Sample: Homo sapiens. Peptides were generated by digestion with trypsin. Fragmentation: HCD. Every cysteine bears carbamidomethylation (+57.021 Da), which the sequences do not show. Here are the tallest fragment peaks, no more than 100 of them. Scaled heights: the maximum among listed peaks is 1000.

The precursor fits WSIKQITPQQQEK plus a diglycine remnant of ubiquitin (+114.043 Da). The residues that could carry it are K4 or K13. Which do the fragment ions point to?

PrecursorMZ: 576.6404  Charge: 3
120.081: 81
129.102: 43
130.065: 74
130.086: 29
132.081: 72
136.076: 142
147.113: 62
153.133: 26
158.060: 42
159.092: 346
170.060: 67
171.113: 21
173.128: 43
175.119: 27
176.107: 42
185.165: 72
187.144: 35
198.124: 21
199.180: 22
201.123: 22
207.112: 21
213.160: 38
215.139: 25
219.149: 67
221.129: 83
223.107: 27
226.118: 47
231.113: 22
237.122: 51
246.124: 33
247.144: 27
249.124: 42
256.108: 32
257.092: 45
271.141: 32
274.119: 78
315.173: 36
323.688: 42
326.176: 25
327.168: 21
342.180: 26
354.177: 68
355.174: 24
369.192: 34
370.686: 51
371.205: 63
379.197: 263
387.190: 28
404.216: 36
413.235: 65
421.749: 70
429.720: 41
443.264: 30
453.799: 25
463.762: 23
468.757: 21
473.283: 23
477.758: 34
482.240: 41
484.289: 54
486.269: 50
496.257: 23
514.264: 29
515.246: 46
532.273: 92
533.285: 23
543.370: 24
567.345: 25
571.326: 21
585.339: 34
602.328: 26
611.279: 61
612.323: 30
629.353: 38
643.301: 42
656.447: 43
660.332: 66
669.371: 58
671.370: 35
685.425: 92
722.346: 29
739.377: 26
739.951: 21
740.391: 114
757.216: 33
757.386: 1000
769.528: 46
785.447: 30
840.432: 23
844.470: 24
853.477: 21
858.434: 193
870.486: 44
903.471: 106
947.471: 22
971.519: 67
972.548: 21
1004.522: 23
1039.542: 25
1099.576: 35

Answer: K4 (WSIK[+114.0429]QITPQQQEK). Judged by y4 at 532.273, y5 at 660.332 and y7 at 858.434, the fit is to K4 and not to K13.

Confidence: 99%
Assignments:
129.102: y1-H2O
130.086: y1-NH3
147.113: y1
159.092: immonium W
173.128: int(SI-CO)
187.144: int(IT-CO)
198.124: int(PQ-CO)
201.123: int(SI)
215.139: int(IT)
226.118: int(PQ)
246.124: a2
256.108: b2-H2O
274.119: b2
315.173: b4²⁺
327.168: int(TPQ)
354.177: int(PQQ)
355.174: int(PQQ)+i
369.192: b3-H2O
371.205: int(K[+114.0429]Q)
404.216: y3
429.720: y7²⁺
443.264: int(SIK[+114.0429])
477.758: b7-NH3²⁺
482.240: int(PQQQ)
484.289: int(IK[+114.0429]Q)
486.269: b7²⁺
514.264: y4-H2O
515.246: y4-NH3
532.273: y4
533.285: y4+i
571.326: int(SIK[+114.0429]Q)
585.339: int(K[+114.0429]QIT)
611.279: int(PQQQE)
643.301: y5-NH3
660.332: y5
858.434: y7
870.486: b6
1099.576: y9